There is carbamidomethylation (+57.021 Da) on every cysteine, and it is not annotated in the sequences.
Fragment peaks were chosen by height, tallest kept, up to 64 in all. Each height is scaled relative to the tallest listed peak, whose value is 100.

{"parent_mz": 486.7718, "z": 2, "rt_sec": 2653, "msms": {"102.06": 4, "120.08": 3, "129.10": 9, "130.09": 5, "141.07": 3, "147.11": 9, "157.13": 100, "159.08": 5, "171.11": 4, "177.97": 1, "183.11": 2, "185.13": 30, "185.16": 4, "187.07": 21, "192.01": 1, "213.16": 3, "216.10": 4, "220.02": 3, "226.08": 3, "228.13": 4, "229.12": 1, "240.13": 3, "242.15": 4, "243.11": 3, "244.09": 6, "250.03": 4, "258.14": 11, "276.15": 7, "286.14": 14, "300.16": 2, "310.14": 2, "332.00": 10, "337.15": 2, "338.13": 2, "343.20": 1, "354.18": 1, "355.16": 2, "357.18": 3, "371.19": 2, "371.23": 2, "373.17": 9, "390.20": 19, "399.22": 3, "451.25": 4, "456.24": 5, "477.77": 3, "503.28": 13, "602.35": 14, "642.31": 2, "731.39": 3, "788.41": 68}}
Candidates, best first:
1) ALGEVINEK | confident
Formula: C42H73N11O15 | Calculated mass: 971.5288 Da | Mass error: +0.3 ppm | Explained intensity: 90% | Bond coverage: 8 of 8 | Specificity: one end was not made by the enzyme | Order taken from the database: none
Peak identities: 102.06 is imm(E); 129.10 is y1-18; 130.09 is y1-17; 147.11 is y1; 157.13 is a2; 159.08 is internal GE-28; 171.11 is internal LG; 185.13 is b2; 185.16 is internal VI-28; 187.07 is internal GE; 213.16 is internal VI; 216.10 is internal NE-28; 226.08 is internal NE-18; 228.13 is internal IN; 229.12 is internal EV; 242.15 is b3; 244.09 is internal NE; 258.14 is y2-18; 276.15 is y2; 286.14 is internal GEV; 300.16 is internal LGE; 343.20 is a4; 357.18 is internal INE; 371.19 is b4; 373.17 is y3-17; 390.20 is y3; 399.22 is internal LGEV; 451.25 is y8(2+); 456.24 is internal EVIN; 477.77 is prec-18(2+); 503.28 is y4; 602.35 is y5; 731.39 is y6; 788.41 is y7

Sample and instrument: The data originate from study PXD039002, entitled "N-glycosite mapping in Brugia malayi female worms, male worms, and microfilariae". Origin (species): Brugia malayi. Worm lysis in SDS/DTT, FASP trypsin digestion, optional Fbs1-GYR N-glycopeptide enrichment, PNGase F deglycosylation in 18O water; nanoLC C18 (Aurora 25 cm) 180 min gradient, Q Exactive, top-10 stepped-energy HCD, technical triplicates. Recorded for this sample: material: whole worms; time: adult female; treatment: PNGase F deglycosylation in 18O water; extract: total tryptic peptides (no enrichment). Protease: trypsin. Precursors were fragmented using HCD; instrument: Q Exactive.